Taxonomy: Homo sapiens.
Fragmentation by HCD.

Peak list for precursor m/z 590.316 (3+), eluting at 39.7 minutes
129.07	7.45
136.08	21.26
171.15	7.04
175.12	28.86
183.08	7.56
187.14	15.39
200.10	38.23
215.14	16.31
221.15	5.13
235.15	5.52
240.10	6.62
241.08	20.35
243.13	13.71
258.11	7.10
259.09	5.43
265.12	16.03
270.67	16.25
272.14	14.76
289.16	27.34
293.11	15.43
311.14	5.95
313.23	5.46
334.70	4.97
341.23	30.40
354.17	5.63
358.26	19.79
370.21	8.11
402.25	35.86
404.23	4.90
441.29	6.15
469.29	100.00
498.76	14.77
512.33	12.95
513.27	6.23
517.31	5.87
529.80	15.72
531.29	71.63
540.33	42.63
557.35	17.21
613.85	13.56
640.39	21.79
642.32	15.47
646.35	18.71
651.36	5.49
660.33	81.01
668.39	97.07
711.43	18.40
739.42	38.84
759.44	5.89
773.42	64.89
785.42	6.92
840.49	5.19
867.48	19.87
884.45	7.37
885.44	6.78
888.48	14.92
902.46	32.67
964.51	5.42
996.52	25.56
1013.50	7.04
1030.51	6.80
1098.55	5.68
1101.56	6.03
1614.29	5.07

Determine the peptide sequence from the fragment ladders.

The precursor, m/z 590.316 with charge state 3+, has neutral mass 1767.926 Da.

Here is the y series, read from the C-terminus and starting from water plus a proton (19.018):
y1 175.12: +156.10 = R
y2 289.16: +114.04 = N
y3 402.25: +113.09 = L/I
y4 531.29: +129.04 = E
y5 660.33: +129.04 = E
y6 773.42: +113.09 = L/I
y7 902.46: +129.04 = E
y8 1030.51: +128.05 = Q
y9 1101.56: +71.05 = A
Gap from the last y ion to MH+: 667.37 = residues left unassigned

From the N-terminus, the b series, with one proton (1.007) as its origin:
b? 341.23: +340.22 = residues left unassigned
b? 469.29: +128.06 = Q
b? 540.33: +71.04 = A
b? 668.39: +128.06 = Q
b? 739.42: +71.03 = A
b? 867.48: +128.06 = Q
b? 996.52: +129.04 = E

These steps get as far as [340.22]QAQAQELEELNR, leaving the gaps open. L is written for L/I.

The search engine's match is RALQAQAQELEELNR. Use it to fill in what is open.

RAL accounts for the 340.22 gap (calc. 340.222).
Whole peptide: calculated 1767.923 Da, measured 1767.926.

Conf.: 99%
Fragment ions: 175.12 is y1, 289.16 is y2, 402.25 is y3, 531.29 is y4, 660.33 is y5, 773.42 is y6, 902.46 is y7, 1030.51 is y8, 1101.56 is y9, 341.23 is b3, 469.29 is b4, 235.15 is b4 2+, 540.33 is b5, 270.67 is b5 2+, 668.39 is b6, 334.70 is b6 2+, 739.42 is b7, 370.21 is b7 2+, 867.48 is b8, 996.52 is b9, 498.76 is b9 2+, 272.14 is y2-NH3, 513.27 is y4-H2O, 642.32 is y5-H2O, 884.45 is y7-H2O, 1013.50 is y8-NH3, 651.36 is b6-NH3, 313.23 is a3, 441.29 is a4, 512.33 is a5, 640.39 is a6, 711.43 is a7, 200.10 is int QA, 215.14 is int EL-CO, 240.10 is int QE-H2O, 241.08 is int EE-H2O, 243.13 is int EL, 258.11 is int QE, 259.09 is int EE